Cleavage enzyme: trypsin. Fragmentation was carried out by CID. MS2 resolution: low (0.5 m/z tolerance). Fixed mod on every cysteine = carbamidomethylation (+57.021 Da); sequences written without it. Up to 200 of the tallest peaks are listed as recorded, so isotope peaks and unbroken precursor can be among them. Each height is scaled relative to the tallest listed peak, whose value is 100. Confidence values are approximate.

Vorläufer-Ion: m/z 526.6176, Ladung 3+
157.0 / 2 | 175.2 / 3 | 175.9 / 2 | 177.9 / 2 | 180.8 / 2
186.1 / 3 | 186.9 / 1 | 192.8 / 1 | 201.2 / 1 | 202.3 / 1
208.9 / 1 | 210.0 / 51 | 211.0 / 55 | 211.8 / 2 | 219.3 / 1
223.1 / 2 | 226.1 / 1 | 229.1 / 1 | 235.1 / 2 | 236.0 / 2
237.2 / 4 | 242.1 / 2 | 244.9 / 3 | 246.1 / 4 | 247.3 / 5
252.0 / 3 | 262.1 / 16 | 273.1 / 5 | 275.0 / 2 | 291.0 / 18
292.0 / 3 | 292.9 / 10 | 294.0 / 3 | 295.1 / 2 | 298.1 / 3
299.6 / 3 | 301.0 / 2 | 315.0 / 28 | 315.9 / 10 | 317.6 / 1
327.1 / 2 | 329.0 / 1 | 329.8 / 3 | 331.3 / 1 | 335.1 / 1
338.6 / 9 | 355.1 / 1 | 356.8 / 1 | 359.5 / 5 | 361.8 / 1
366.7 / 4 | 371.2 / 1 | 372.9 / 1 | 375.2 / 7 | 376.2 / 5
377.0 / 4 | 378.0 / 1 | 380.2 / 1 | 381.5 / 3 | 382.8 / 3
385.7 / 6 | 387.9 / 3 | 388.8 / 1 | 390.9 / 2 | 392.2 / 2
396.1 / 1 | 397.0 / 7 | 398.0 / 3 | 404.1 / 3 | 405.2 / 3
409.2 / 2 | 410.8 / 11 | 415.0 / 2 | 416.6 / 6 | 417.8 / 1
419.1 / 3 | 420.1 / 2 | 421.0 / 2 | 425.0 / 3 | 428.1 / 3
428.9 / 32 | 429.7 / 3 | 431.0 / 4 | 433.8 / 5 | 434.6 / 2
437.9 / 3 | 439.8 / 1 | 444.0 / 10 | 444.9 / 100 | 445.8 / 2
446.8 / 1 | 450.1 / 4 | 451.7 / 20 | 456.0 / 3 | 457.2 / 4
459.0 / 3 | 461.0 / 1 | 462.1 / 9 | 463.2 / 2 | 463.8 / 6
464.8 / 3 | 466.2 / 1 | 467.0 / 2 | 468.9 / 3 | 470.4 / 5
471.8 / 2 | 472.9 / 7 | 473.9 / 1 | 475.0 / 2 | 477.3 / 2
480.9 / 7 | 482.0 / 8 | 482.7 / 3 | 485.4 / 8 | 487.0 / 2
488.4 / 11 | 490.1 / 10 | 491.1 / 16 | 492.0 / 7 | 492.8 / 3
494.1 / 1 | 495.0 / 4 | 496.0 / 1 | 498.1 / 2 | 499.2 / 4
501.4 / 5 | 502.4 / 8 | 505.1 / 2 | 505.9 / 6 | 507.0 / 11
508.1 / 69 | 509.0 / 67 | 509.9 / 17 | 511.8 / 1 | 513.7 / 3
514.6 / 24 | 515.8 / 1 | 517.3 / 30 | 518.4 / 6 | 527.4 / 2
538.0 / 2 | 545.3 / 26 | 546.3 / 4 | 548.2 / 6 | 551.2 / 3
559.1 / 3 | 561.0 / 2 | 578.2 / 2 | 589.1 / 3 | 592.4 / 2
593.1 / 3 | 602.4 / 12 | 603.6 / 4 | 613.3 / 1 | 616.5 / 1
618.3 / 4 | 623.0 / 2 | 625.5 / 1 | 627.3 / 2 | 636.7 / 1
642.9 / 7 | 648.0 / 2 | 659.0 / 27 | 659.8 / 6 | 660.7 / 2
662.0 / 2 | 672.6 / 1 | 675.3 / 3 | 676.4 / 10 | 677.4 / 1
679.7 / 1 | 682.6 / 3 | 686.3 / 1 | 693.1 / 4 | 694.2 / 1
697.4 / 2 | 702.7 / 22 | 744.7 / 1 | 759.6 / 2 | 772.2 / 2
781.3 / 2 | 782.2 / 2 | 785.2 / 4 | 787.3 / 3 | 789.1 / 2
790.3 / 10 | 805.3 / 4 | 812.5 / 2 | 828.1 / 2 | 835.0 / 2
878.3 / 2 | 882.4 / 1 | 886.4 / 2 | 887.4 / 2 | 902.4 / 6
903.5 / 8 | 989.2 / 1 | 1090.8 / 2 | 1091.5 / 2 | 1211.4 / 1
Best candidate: LDCVTSILMGLLSR 99%
PTMs: only the fixed ones | Molecular formula: C67H120N18O21S2 | Calculated monoisotopic mass: 1576.8317 Da | Precursor mass error: -0.5 ppm | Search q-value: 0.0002 | Order taken from the database: L1-M9
Assigned peaks:
* 175.2 = y(1)
* 262.1 = y(2)
* 375.2 = y(3)
* 488.4 = y(4)
* 545.3 = y(5)
* 517.3 = b(9)(2+)
* 602.4 = b(11)(2+)
* 659.0 = b(12)(2+)
* 702.7 = b(13)(2+)
* 211.0 = b(2)-18
* 508.1 = b(9)-18(2+)
* 451.7 = y(8)(2+) or b(8)(2+)
* 676.4 = y(6) or b(6)
* 546.3 = y(5) isotope